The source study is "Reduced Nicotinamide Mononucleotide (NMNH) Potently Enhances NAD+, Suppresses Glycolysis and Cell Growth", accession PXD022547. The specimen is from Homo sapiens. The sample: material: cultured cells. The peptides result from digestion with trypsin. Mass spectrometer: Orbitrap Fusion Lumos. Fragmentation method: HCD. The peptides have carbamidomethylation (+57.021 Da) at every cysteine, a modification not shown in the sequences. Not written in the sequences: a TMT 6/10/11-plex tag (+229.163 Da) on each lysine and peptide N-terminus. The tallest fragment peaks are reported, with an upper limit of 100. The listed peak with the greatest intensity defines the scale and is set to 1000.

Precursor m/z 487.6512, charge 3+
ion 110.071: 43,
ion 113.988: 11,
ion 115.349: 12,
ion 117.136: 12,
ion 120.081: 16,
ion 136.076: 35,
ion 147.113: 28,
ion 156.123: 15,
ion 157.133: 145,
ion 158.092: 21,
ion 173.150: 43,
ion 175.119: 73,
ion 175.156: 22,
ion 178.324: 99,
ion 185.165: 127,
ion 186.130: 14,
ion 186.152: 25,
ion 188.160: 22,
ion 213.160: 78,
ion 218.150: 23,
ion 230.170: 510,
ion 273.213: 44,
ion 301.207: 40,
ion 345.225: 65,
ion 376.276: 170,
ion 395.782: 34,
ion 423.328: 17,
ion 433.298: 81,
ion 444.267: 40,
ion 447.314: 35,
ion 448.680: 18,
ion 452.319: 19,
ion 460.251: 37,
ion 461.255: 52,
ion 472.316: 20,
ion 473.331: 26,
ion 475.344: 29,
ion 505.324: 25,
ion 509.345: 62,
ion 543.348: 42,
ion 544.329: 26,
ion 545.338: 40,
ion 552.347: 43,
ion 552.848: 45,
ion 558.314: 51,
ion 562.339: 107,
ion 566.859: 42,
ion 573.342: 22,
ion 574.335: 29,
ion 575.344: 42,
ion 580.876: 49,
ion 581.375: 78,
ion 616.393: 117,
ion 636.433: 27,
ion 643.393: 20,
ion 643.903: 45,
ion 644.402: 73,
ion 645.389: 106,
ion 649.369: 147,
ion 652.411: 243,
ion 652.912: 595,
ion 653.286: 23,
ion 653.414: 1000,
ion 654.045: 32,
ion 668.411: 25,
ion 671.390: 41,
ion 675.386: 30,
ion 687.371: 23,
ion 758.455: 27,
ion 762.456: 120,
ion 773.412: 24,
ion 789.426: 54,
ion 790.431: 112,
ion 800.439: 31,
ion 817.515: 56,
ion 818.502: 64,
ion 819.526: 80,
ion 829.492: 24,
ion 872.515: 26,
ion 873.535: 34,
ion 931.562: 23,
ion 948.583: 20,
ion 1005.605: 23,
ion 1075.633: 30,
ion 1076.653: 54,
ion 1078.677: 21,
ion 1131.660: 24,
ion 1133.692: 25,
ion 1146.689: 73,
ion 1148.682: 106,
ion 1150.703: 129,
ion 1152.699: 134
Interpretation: AGEALKGK (probable, 90%)
Formula: C57[13C]12H120N13[15N]3O17
Precursor error: -0.9 ppm
Explained intensity: 16%
Bond coverage: 5 of 7
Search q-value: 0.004
Taxon: Homo sapiens
Observed mass: 1459.932 Da
Residues whose order the peaks leave open: G2-A4
Peaks accounted for: {"whole tag": 230.170, "y_1": 376.276, "y_2": 433.298, "b_4": 558.314, "y_7 2+": 580.876, "a_1": 273.213, "b_7 2+": 543.348, "b_5": 671.390, "b_1": 301.207, "y_3 2+": 395.782, "y_4 2+": 452.319}